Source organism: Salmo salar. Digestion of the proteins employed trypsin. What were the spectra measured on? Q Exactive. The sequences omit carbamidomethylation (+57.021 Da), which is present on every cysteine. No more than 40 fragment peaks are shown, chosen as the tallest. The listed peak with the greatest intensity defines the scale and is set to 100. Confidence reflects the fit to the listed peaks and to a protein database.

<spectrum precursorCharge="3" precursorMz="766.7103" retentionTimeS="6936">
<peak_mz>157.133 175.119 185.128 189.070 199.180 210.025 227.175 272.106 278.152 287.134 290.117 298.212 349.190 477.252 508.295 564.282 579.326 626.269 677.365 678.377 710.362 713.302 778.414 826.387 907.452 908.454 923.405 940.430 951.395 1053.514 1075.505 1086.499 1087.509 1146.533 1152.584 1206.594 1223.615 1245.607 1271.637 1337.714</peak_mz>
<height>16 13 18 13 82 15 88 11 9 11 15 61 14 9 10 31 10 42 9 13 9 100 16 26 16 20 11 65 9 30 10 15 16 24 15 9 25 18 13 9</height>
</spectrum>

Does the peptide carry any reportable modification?
Modifications to report: none.

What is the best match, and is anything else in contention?
#1 MGTFMGLSHLAVINLSGSCFR [confident]

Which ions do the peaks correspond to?
y6: 713.302
y8: 940.430
y5: 626.269
y9: 1053.514
y7: 826.387
y11: 1223.615
b11: 1146.533
b12: 1245.607
int. LA: 185.128
int. LA-CO: 157.133
b3: 290.117
y10: 1152.584
b2: 189.070
y1: 175.119
y8-NH3: 923.405
b3-H2O: 272.106
b10: 1075.505
y11-NH3: 1206.594

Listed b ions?
b2, b3, b10, b11 and b12.

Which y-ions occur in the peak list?
y1, y5, y6, y7, y8, y9, y10 and y11.